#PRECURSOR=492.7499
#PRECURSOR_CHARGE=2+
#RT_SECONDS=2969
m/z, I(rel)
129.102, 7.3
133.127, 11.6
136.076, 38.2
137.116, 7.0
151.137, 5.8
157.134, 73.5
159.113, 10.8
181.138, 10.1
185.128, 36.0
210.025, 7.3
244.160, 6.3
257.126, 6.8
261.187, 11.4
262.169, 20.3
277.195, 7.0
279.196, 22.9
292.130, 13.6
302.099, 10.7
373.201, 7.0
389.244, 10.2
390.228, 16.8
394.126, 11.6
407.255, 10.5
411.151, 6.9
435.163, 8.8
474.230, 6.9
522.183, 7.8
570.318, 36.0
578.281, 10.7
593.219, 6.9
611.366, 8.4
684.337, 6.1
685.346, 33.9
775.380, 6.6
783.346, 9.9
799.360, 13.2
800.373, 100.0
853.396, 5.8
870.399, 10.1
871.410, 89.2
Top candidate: LADDYQQK(+4)
Match probability: 99%
Modifications: a SILAC label on K8
Monoisotopic mass: 983.4862 Da
Bond coverage: 7 of 7
Protein match: MAP7 domain-containing protein 3 (MAP7D3, Q8IWC1)
Position in protein: 155-162
Species: Homo sapiens
Neutral mass: 983.485 Da
Residues whose order the peaks leave open: none
Annotation:
151.137	y1
279.196	y2
407.255	y3
570.318	y4
685.346	y5
800.373	y6
871.410	y7
185.128	b2
133.127	y1-H2O
261.187	y2-H2O
262.169	y2-NH3
389.244	y3-H2O
390.228	y3-NH3
783.346	y6-NH3
853.396	y7-H2O
157.134	a2
257.126	int(QQ)
292.130	int(YQ)
302.099	int(ADD)
394.126	int(DDY)
522.183	int(DDYQ)
136.076	immonium Y

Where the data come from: Species sampled: Homo sapiens. Sample conditions: strain: HEK293T; material: cells; extract: FLAG pull-down of PP7-tagged RNA. Digest: trypsin. Spectra were recorded on Orbitrap Fusion using HCD fragmentation.